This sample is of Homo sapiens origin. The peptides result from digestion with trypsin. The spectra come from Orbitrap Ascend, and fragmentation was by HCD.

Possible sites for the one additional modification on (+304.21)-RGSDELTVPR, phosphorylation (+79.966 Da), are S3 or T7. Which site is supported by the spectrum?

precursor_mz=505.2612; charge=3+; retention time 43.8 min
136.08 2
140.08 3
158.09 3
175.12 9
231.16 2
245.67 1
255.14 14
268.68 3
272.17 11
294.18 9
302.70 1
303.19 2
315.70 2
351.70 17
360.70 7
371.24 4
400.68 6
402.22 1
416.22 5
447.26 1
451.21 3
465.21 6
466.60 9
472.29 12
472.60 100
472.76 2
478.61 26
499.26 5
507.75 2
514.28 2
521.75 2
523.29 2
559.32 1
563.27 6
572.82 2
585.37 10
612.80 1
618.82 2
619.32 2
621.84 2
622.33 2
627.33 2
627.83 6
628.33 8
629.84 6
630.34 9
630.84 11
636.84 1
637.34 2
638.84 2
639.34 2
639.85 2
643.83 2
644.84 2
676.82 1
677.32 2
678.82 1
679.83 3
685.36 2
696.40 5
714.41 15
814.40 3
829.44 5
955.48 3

S3 fits y4 at 472.29, y5 at 585.37 and y6 at 714.41; the alternative, T7, fails to. S3 bears the modification, and the peptide is (+304.21)-RGS(+79.97)DELTVPR.

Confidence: 0.99
Annotated peaks: 158.09 (y1-NH3), 175.12 (y1), 231.16 (b1^2+), 255.14 (y2-NH3), 272.17 (y2), 294.18 (b3-H3PO4^2+), 351.70 (b4-H3PO4^2+), 371.24 (y3), 400.68 (b4^2+), 416.22 (b5-H3PO4^2+), 465.21 (b5^2+), 472.29 (y4), 472.60 (p-H3PO4^3+), 472.76 (b6-H3PO4^2+), 499.26 (p-H2O^3+), 521.75 (b6^2+), 523.29 (b7-H3PO4^2+), 563.27 (b7-H2O^2+), 572.82 (b8-H3PO4^2+), 585.37 (y5), 612.80 (b8-H2O^2+), 696.40 (y6-H2O), 714.41 (y6), 829.44 (y7), 955.48 (y9-H3PO4)